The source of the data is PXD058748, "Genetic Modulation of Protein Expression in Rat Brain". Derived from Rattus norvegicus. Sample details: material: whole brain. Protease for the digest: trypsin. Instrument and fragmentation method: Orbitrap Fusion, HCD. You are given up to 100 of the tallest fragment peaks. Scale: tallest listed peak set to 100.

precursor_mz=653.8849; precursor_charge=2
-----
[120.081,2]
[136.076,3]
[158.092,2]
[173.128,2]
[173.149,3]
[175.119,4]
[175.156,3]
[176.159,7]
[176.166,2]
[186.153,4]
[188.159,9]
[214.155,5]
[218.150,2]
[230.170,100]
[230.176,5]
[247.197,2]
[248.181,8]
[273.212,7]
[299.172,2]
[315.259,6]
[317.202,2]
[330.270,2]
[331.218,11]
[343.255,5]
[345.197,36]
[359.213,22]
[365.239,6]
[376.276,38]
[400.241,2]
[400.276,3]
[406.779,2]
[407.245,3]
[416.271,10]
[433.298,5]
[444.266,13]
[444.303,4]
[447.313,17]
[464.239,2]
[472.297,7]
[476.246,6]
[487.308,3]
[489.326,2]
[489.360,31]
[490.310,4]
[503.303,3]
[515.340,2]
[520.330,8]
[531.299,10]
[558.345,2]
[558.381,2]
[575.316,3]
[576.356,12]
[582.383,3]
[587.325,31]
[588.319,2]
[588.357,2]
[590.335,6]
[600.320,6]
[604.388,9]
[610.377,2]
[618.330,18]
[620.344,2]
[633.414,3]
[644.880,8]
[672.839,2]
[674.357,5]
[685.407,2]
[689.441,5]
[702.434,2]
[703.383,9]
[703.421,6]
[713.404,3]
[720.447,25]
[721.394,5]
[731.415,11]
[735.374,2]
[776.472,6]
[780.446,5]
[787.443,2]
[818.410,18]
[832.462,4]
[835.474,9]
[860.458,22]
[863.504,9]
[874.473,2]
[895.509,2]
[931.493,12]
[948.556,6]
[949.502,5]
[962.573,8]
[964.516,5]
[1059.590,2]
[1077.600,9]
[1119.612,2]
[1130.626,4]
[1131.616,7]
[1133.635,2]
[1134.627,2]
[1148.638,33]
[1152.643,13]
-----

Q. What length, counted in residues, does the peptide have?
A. Its length is 8 residues.

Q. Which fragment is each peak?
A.
376.276: y1
433.298: y2
633.414: y4
720.447: y5
835.474: y6
964.516: y7
343.255: b1
472.297: b2
587.325: b3
674.357: b4
874.473: b6
931.493: b7
416.271: y2-NH3
702.434: y5-H2O
703.421: y5-NH3
315.259: a1
444.303: a2
644.880: prec-H2O^2
230.170: tag ion

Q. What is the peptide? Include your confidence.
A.
  (+229.16)-IEDSSIGK(+229.16) [0.85]
  (+229.16)-IEDSISGK(+229.16) [0.10]
Two adjacent residues could be the other way round.

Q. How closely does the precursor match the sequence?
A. The expected m/z is 653.8846, making the error +0.5 ppm.

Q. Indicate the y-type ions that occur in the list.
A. y1, y2, y4, y5, y6 and y7.

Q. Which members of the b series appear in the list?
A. b1, b2, b3, b4, b6 and b7.

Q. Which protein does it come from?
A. Zinc finger protein 638 (Zfp638, A0ABK0LYF2), residues 1941 to 1948 (other genes whose proteins hold it: 1).